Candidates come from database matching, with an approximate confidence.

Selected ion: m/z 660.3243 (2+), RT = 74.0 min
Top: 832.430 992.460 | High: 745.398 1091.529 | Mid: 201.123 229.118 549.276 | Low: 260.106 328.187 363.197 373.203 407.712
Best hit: DIVC(cam)SPVWTSR (secure, 99%)
Mods: carbamidomethylation on C4
Chemical formula: C57H90N16O18S
Calculated mass: 1318.6340 Da
Precursor error: +0.1 ppm
Matched intensity: 100%
Cleavages seen: 6 of 10
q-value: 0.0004
Protein match: Collagen alpha-1(XII) chain (COL12A1, Q99715)
Peptide ends: one end was not made by the enzyme
Residues whose order the peaks leave open: D1-I2, P6-V7, T9-R11
Fragment matches: 201.123 -> a2; 229.118 -> b2; 260.106 -> internal VC(cam); 328.187 -> b3; 363.197 -> y3; 373.203 -> y6++; 407.712 -> y7-H2O++; 549.276 -> y4; 745.398 -> y6; 832.430 -> y7; 992.460 -> y8; 1091.529 -> y9

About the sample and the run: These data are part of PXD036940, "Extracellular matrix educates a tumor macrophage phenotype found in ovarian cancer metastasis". The analysed material came from Homo sapiens. The study asks whether the tumor extracellular matrix directly educates tumor-associated macrophage phenotypes in ovarian cancer omental metastasis. Patient metastatic tissues were decellularized, and their ECM composition was profiled by ECM-focused proteomics; these profiles were grouped into ECM composition groups and related to disease score and immune cell counts. Monocytes were then cultured on the decellularized tissues. Sample conditions: clinical group: ovarian cancer metastasis; extract: ECM enrichment, urea solubilization, trypsin digest. The sample was digested using trypsin. Run on Q Exactive.